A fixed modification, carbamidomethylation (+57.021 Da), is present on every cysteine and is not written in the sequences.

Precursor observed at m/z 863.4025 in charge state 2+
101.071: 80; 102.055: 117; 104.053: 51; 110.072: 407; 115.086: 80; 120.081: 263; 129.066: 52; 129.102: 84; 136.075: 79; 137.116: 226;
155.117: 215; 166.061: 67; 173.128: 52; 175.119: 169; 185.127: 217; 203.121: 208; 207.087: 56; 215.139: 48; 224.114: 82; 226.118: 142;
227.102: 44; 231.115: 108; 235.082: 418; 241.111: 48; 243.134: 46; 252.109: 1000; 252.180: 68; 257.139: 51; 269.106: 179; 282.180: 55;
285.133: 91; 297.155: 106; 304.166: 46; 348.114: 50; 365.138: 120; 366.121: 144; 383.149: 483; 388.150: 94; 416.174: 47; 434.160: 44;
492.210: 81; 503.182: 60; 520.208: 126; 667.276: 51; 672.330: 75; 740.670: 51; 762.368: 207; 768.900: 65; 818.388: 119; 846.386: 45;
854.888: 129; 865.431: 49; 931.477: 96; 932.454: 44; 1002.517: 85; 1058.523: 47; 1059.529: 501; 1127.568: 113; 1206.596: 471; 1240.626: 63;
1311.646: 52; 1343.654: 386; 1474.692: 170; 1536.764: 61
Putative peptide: NHMHFGAITCAMGIR[Label:13C(6)15N(4)]
Est. probability: 0.99
Protein: FACT complex subunit SPT16 (SUPT16H, Q9Y5B9)
Organism: Homo sapiens
Measured neutral mass: 1724.790 Da
Stretches of unproven order: N1-H2, T9-I14
Annotated peaks:
101.071: 80 = int GA-CO; 102.055: 117 = unknown; 104.053: 51 = Imm-M; 110.072: 407 = Imm-H; 115.086: 80 = unknown; 120.081: 263 = Imm-F; 129.066: 52 = int GA; 129.102: 84 = unknown; 136.075: 79 = unknown; 137.116: 226 = unknown;
155.117: 215 = unknown; 166.061: 67 = unknown; 173.128: 52 = unknown; 175.119: 169 = unknown; 185.127: 217 = y1+; 203.121: 208 = unknown; 207.087: 56 = unknown; 215.139: 48 = int IT; 224.114: 82 = a2+; 226.118: 142 = unknown;
227.102: 44 = unknown; 231.115: 108 = unknown; 235.082: 418 = b2-NH3+; 241.111: 48 = int HM-CO; 243.134: 46 = unknown; 252.109: 1000 = b2+; 252.180: 68 = unknown; 257.139: 51 = int HF-CO; 269.106: 179 = int HM; 282.180: 55 = unknown;
285.133: 91 = int HF; 297.155: 106 = unknown; 304.166: 46 = unknown; 348.114: 50 = unknown; 365.138: 120 = b3-H2O+; 366.121: 144 = b3-NH3+; 383.149: 483 = b3+; 388.150: 94 = unknown; 416.174: 47 = int MHF; 434.160: 44 = unknown;
492.210: 81 = a4+; 503.182: 60 = b4-NH3+; 520.208: 126 = b4+; 667.276: 51 = b5+; 672.330: 75 = y12++; 740.670: 51 = unknown; 762.368: 207 = unknown; 768.900: 65 = unknown; 818.388: 119 = y7+; 846.386: 45 = unknown;
854.888: 129 = p-NH3++; 865.431: 49 = unknown; 931.477: 96 = y8+; 932.454: 44 = unknown; 1002.517: 85 = y9+; 1058.523: 47 = unknown; 1059.529: 501 = y10+; 1127.568: 113 = unknown; 1206.596: 471 = y11+; 1240.626: 63 = unknown;
1311.646: 52 = unknown; 1343.654: 386 = y12+; 1474.692: 170 = y13+; 1536.764: 61 = unknown

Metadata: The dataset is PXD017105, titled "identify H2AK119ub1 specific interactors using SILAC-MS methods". The sample was obtained from Homo sapiens. Experimental condition: strain: HEK293T; material: nuclear extract pull-down; extract: mononucleosome pull-down, in-gel digest; bait: H2AK119ub1 mononucleosome and unmodified H2A mononucleosome mixed. Enzymatic digestion was performed using trypsin. The measurements used Q Exactive as the mass spectrometer and HCD for fragmentation.